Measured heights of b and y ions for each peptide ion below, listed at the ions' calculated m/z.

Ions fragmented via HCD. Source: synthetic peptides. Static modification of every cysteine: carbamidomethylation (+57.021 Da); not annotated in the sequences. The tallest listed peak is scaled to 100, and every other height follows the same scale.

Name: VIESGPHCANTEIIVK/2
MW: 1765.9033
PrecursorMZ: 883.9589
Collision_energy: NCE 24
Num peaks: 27
147.113 22 y1
213.160 10 b2
246.181 47 y2
359.265 37 y3
472.349 19 y4
583.767 6 b11 2+
641.335 28 y11 2+
648.288 74 b12 2+
669.845 26 y12 2+
704.830 81 b13 2+
713.361 100 y13 2+
720.367 18 b7
761.372 37 b14 2+
777.883 75 y14 2+
810.906 8 b15 2+
834.425 8 y15 2+
880.398 10 b8
887.520 10 y8
1047.550 26 y9
1166.526 7 b11
1281.662 19 y11
1295.568 34 b12
1338.683 16 y12
1408.653 40 b13
1425.715 9 y13
1521.737 40 b14
1620.805 19 b15

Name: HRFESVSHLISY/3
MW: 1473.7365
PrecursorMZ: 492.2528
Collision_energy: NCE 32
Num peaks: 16
182.081 33 y1
269.113 34 y2
285.643 3 b4 2+
294.167 2 b2
329.159 2 b5 2+
378.693 3 b6 2+
422.209 12 b7 2+
490.738 100 b8 2+
547.281 31 b9 2+
570.278 2 b4
603.823 3 b10 2+
647.339 2 b11 2+
657.310 2 b5
756.379 8 b6
843.411 30 b7
980.470 6 b8

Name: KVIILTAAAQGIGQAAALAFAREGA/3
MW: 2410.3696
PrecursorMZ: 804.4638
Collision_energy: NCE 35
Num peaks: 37
147.076 4 y2
228.171 5 b2
276.119 2 y3
341.255 13 b3
370.257 4 b7 2+
405.776 8 b8 2+
432.220 25 y4
441.295 4 b9 2+
453.246 2 y9 2+
454.339 19 b4
503.257 32 y5
505.324 2 b10 2+
533.835 27 b11 2+
567.423 17 b5
590.377 6 b12 2+
618.887 4 b13 2+
650.326 81 y6
668.471 11 b6
682.917 5 b14 2+
718.435 28 b15 2+
721.363 100 y7
739.508 16 b7
753.954 3 b16 2+
789.472 3 b17 2+
810.545 24 b8
834.447 67 y8
881.582 18 b9
905.484 72 y9
976.521 67 y10
1009.640 15 b10
1047.558 35 y11
1066.662 38 b11
1175.617 8 y12
1179.746 11 b12
1232.638 26 y13
1236.767 4 b13
1402.744 3 y15

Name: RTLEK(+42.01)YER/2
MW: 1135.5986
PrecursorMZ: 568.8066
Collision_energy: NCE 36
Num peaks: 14
175.119 100 y1
258.156 3 b2
304.162 5 y2
335.698 8 b5 2+
371.240 7 b3
467.225 8 y3
500.283 42 b4
637.330 35 y4
670.388 42 b5
766.373 18 y5
833.452 25 b6
879.457 35 y6
962.494 40 b7
980.505 65 y7

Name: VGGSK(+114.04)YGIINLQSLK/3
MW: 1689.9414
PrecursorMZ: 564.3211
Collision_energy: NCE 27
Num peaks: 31
147.113 5 y1
157.097 10 b2
214.119 2 b3
260.197 3 y2
301.151 1 b4
347.229 14 y3
351.711 1 y6 2+
382.190 3 b7 2+
408.253 12 y7 2+
438.732 6 b8 2+
475.287 17 y4
495.274 1 b9 2+
543.289 4 b5
552.296 2 b10 2+
574.837 1 y10 2+
588.372 26 y5
608.838 2 b11 2+
695.906 6 y11 2+
702.414 100 y6
706.352 8 b6
739.422 7 y12 2+
763.373 34 b7
767.933 11 y13 2+
796.444 33 y14 2+
815.499 64 y7
876.457 63 b8
928.583 7 y8
985.604 19 y9
989.541 5 b9
1103.584 3 b10
1148.667 9 y10

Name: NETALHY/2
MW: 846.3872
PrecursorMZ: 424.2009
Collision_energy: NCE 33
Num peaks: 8
182.081 19 y1
244.093 12 b2
319.140 100 y2
345.140 1 b3
432.224 28 y3
503.261 27 y4
604.309 23 y5
733.352 3 y6

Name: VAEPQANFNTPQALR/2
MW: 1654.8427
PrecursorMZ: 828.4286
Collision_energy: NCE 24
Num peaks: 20
171.113 5 b2
175.119 4 y1
288.203 1 y2
300.155 4 b3
359.240 2 y3
584.352 13 y5
596.304 4 b6
630.328 1 y11 2+
678.855 100 y12 2+
685.399 4 y6
710.347 1 b7
743.376 8 y13 2+
799.442 7 y7
857.415 1 b8
946.510 8 y8
1060.553 12 y9
1072.506 3 b10
1131.591 10 y10
1259.649 2 y11
1356.702 11 y12

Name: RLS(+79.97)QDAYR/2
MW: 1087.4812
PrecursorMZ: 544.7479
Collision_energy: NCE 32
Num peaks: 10
175.119 45 y1
270.192 25 b2
338.182 8 y2
409.219 100 y3
524.246 9 y4
652.305 25 y5
680.276 17 b5
751.313 10 b6
819.303 5 y6
914.377 7 b7

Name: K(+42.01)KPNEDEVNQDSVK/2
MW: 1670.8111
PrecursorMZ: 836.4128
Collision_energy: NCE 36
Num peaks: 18
147.113 27 y1
246.181 5 y2
299.208 99 b2
333.213 23 y3
448.240 15 y4
576.299 16 y5
687.313 18 y12 2+
690.342 50 y6
754.373 6 b6
789.410 27 y7
883.416 13 b7
918.453 25 y8
982.484 6 b8
1033.480 16 y9
1096.527 4 b9
1162.522 13 y10
1276.565 18 y11
1373.618 100 y12

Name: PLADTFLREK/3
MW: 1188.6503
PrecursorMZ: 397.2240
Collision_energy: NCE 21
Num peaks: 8
211.144 19 b2
432.257 6 y3
454.745 12 y7 2+
490.264 100 y8 2+
498.256 12 b5
522.280 12 b9 2+
545.341 19 y4
546.806 94 y9 2+